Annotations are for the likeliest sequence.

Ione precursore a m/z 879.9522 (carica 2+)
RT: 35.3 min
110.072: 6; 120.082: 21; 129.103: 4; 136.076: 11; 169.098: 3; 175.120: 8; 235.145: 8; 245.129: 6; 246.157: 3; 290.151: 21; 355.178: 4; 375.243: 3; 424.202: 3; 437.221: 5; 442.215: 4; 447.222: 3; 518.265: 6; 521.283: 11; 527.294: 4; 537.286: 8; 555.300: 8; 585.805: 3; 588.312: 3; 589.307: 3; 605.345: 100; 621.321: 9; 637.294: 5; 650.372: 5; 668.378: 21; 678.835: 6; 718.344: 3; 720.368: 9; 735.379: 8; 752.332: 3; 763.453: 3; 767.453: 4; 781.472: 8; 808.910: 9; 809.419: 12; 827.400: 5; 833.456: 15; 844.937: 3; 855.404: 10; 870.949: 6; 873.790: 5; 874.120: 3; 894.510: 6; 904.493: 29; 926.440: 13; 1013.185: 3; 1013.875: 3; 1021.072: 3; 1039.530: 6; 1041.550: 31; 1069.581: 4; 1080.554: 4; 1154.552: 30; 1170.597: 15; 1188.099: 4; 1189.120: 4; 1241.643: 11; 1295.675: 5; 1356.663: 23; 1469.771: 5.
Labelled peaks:
  175.120 y1
  246.157 y2
  605.345 y5
  720.368 y6
  833.456 y7
  904.493 y8
  1041.550 y9
  521.283 y9++
  1170.597 y10
  585.805 y10++
  1241.643 y11
  621.321 y11++
  1356.663 y12
  678.835 y12++
  735.379 y13++
  808.910 y14++
  290.151 b3
  518.265 b5
  589.307 b6
  718.344 b7
  855.404 b8
  926.440 b9
  1039.530 b10
  1154.552 b11
  588.312 y5-NH3
  870.949 precursor-H2O++
  110.072 imm H
  120.082 imm F
  136.076 imm Y
  809.419 y14++ 13C
Proposed sequence: AAFIDAEHALDPVYAR [secure, 99%]
Monoisotopic mass: 1757.8737 Da
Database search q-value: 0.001
Source protein: Protein RecA (recA, A0A8S0WQA3)
Residues: 91-106
Measured neutral mass: 1757.890 Da

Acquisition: The sample was taken from Acididesulfobacillus acetoxydans. The proteins had been digested by trypsin. The fragmentation method was HCD, and the measurements were made on Orbitrap Exploris 480.